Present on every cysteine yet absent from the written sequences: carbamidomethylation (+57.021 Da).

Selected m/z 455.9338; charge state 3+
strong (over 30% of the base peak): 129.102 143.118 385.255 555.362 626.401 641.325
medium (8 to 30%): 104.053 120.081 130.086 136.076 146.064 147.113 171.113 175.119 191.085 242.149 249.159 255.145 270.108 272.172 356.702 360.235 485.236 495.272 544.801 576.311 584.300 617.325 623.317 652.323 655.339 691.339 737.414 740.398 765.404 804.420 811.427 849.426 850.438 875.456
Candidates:
- GVKPGDSVAVALPR, probability 90%
Modified residues: none
Elemental formula: C60H104N18O18
Calculated mass: 1364.7776 Da
Precursor mass error: +1.4 ppm
Backbone bonds with an ion: 6 of 13
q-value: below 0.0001
Protein: Enterobactin synthase component F (entF, Q8XBV9)
Residues: 501-514
Species: Escherichia coli
Neutral mass: 1364.780 Da
Stretches of unproven order: G1-S7, V10-A11
Ion assignments: 129.102 -> a2; 143.118 -> internal VA-28; 171.113 -> internal VA; 175.119 -> y1; 242.149 -> internal AVA; 255.145 -> y2-17; 270.108 -> internal PGD; 272.172 -> y2; 385.255 -> y3; 555.362 -> y5; 623.317 -> b7-18; 626.401 -> y6; 641.325 -> b7; 740.398 -> b8; 811.427 -> b9

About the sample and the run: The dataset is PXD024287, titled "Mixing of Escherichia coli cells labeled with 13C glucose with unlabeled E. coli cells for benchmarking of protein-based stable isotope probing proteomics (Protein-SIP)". Sampled organism(s): Escherichia coli. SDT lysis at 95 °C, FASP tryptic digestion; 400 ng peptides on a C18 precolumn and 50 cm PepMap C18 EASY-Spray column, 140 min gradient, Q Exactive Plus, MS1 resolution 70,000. The sample: strain: K-12; material: cell pellet; medium: M9 minimal medium with glucose. Protein cleavage by trypsin. The instrument in this experiment was Q Exactive Plus; ions were fragmented by HCD.